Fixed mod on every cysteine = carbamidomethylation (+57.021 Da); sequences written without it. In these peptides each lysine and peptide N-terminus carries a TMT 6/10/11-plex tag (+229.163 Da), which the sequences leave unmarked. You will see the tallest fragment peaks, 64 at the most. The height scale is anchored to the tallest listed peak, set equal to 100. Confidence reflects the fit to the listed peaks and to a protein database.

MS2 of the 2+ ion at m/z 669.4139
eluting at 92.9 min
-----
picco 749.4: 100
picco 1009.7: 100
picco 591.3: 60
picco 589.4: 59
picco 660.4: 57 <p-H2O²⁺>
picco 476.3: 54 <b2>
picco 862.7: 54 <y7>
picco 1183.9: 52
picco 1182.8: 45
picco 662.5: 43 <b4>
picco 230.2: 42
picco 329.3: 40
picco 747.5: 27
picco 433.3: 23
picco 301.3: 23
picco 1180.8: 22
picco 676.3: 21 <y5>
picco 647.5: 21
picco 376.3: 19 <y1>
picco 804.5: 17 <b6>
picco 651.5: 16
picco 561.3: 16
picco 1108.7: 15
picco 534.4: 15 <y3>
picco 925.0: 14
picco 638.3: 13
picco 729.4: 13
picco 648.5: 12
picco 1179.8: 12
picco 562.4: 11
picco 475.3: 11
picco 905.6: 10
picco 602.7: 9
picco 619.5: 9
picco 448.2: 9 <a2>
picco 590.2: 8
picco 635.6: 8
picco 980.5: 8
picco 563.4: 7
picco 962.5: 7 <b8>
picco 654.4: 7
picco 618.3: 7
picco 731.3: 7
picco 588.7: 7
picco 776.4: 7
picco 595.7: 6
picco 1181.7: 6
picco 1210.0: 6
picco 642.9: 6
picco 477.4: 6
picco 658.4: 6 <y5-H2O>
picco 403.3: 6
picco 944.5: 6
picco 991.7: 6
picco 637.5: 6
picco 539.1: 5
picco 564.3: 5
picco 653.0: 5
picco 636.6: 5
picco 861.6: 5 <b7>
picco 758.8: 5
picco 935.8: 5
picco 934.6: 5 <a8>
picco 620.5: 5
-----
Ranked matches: {"FVVSAAGTK": "85%", "VFVSAAGTK": "5%"}
Two adjacent residues could be the other way round.
Elemental formula: C56[13C]8H106N12[15N]2O16
Backbone bonds with an ion: 5 of 8
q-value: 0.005
Protein: MAGE family (PAPYR_8000, A0ABQ8UGZ9)
Position in protein: 97-105
Organism: Paratrimastix pyriformis
Order taken from the database: F1-V2, V3-S4

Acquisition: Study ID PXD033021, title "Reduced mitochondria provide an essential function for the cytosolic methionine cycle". Source species: Paratrimastix pyriformis. The sample: material: cells; tmt channels: differential centrifugation subcellular fractions (LOPIT). Peptides were produced with trypsin as the protease. Fragmentation was carried out by CID, with Orbitrap Fusion as the instrument. Fragment tolerance: 0.5 m/z.